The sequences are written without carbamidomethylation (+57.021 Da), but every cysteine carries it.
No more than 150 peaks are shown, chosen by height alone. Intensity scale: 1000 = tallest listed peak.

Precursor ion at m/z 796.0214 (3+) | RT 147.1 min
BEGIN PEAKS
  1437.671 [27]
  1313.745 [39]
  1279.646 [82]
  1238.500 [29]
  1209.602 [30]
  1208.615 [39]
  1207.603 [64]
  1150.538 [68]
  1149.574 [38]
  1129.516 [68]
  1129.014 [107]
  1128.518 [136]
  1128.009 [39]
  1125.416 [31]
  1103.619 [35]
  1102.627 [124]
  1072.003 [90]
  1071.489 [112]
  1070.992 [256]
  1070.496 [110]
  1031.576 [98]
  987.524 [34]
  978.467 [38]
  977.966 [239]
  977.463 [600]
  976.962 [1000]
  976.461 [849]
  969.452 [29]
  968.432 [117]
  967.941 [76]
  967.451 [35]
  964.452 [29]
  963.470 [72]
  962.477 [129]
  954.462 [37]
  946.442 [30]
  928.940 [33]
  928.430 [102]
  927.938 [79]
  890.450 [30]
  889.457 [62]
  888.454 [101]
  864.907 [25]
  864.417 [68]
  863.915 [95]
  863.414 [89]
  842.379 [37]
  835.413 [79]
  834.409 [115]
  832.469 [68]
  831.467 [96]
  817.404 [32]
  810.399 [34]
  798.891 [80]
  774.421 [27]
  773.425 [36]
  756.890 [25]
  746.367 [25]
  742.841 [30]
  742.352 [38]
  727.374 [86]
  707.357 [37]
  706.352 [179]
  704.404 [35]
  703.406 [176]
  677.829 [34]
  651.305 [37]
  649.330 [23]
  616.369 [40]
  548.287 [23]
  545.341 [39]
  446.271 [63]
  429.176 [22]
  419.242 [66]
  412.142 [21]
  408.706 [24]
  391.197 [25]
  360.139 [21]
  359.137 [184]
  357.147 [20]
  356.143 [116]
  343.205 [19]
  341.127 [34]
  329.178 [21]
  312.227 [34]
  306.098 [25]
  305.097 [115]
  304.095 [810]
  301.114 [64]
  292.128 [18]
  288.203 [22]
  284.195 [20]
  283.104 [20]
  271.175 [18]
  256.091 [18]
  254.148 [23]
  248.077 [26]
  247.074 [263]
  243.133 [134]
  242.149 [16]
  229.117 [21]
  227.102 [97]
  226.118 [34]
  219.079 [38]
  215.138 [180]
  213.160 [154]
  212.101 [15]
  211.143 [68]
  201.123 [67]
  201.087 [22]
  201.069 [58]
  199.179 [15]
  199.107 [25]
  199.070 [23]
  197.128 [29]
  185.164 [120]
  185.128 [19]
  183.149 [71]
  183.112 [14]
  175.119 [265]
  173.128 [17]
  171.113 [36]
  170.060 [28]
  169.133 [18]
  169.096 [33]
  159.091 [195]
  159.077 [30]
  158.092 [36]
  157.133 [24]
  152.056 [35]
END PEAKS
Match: MDGMPEEIEALWQQGTEMLR with a sodium ion in place of a proton (+21.982 Da); the site is not settled
Conf.: 90%
Other possibilities: none close
Protein's organism: Ruegeria pomeroyi
Measured neutral mass: 2385.042 Da
Matched peaks: y16++ isotope 976.96 | y16++ 976.46 | b3 304.10 | y16++ 2nd isotope 977.46 | y1 175.12 | b2 247.07 | y18++ isotope 1070.99 | y16++ 3rd isotope 977.97 | imm(W) 159.09 | int(EI-CO) 215.14 | y6 706.35 | int(EI) 243.13 | y8 962.48 | int(PEE) 356.14 | b3 isotope 305.10 | y7 834.41 | y18++ 2nd isotope 1071.49 | y18++ 1070.50 | int(PE) 227.10 | y14++ isotope 863.92 | y14++ 863.41 | y13++ 798.89 | y15++ 927.94 | y7 isotope 835.41 | y16-NH3++ 967.94 | y14++ 2nd isotope 864.42 | y3 419.24 | y19++ 1128.01 | a2 219.08 | y12++ 742.35 | y6 isotope 707.36 | y1-NH3 158.09 | y16-H2O++ 967.45 | b10 1125.42 | int(GT) 159.08 | b11 1238.50 | b2 isotope 248.08 | b3 2nd isotope 306.10 | int(PE-CO) 199.11 | y7-H2O++ 408.71 | int(AL-CO) 157.13 | y4 548.29 | y5 649.33 | y2 288.20 | int(PEE) isotope 357.15 | int(AL) 185.13 | y2-NH3 271.18

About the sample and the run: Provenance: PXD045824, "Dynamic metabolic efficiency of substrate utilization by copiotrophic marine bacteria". The study covers Alteromonas macleodii and Ruegeria pomeroyi DSS-3. Conditions of this sample: strain: DSS-3; material: cells; medium: glucose + acetate. Peptides were generated by digestion with trypsin. The mass spectrometer was Orbitrap Fusion.